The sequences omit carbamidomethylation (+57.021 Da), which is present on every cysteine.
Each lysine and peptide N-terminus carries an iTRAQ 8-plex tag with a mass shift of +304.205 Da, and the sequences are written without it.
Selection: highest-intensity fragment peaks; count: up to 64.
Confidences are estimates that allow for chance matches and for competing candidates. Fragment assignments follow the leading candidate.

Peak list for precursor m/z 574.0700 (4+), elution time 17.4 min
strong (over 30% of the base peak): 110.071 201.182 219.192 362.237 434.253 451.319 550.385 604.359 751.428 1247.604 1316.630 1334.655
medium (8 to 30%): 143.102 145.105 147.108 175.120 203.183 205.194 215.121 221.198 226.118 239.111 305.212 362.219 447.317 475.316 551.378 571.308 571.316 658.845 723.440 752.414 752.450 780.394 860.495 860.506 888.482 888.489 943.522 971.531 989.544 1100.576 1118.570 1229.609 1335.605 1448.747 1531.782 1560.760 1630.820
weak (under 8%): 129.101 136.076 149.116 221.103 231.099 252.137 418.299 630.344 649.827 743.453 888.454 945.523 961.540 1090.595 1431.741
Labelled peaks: 451.319 [y1], 550.385 [y2], 362.237 [b1], 475.316 [b2], 604.359 [b3], 751.428 [b4], 888.489 [b5], 989.544 [b6], 1118.570 [b7], 1247.604 [b8], 1334.655 [b9], 780.394 [b11^2+], 1630.820 [b12], 971.531 [b6-H2O], 1100.576 [b7-H2O], 1229.609 [b8-H2O], 1316.630 [b9-H2O], 447.317 [a2], 860.495 [a5], 961.540 [a6], 226.118 [internal-PQ], 231.099 [internal-TE], 110.071 [Imm-H], 305.212 [tag ion]
Best match: GIEFHTEESPQAIVK (0.99)
Modified residues: only the fixed ones; Chemical formula: C89[13C]14H165N25[15N]2O31; Monoisotopic mass: 2292.2575 Da; Mass error: -2.9 ppm; Bond coverage: 13 of 14; Source protein: Glutathione reductase (Ahy_A06g026393, A0A445CKD7); Neutral mass: 2292.251 Da

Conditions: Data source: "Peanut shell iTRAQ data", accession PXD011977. Source species: Arachis hypogaea. Recorded for this sample: run type: fraction series; material: shell; extract: high-pH reversed-phase peptide fraction; itraq channels: mixed treatment conditions. Protease for the digest: trypsin. Source instrument: TripleTOF 5600.